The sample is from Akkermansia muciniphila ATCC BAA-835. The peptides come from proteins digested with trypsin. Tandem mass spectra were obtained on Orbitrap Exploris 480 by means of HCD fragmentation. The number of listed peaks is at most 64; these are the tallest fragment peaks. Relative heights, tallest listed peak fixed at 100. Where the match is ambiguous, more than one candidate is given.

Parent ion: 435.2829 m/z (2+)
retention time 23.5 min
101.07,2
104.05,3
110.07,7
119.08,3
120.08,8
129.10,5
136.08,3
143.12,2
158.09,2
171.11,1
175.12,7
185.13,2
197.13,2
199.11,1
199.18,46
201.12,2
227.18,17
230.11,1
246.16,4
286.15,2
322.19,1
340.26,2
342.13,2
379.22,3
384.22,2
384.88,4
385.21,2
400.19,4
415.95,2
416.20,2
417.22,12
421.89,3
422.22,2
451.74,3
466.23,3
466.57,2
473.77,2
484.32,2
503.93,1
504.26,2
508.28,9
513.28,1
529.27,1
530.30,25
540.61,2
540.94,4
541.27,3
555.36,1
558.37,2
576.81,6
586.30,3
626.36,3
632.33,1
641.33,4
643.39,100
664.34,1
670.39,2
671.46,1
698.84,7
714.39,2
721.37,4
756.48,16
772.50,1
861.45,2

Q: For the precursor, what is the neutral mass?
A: Mass (neutral) 868.551 Da, computed as (m/z − 1.00728) × 2.

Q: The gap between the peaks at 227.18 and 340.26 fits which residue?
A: The gap equals 113.08 and corresponds to leucine or isoleucine (L/I), which has a residue mass of 113.08.

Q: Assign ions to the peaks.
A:
* 101.07 = imm(Q)
* 158.09 = y1-NH3
* 175.12 = y1
* 199.18 = a2
* 227.18 = b2
* 286.15 = y2-NH3
* 322.19 = y5++
* 340.26 = b3
* 400.19 = y3-NH3
* 417.22 = y3
* 513.28 = y4-NH3
* 530.30 = y4
* 626.36 = y5-NH3
* 643.39 = y5

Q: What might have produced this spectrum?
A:
1. IILLNQR (confidence 99%)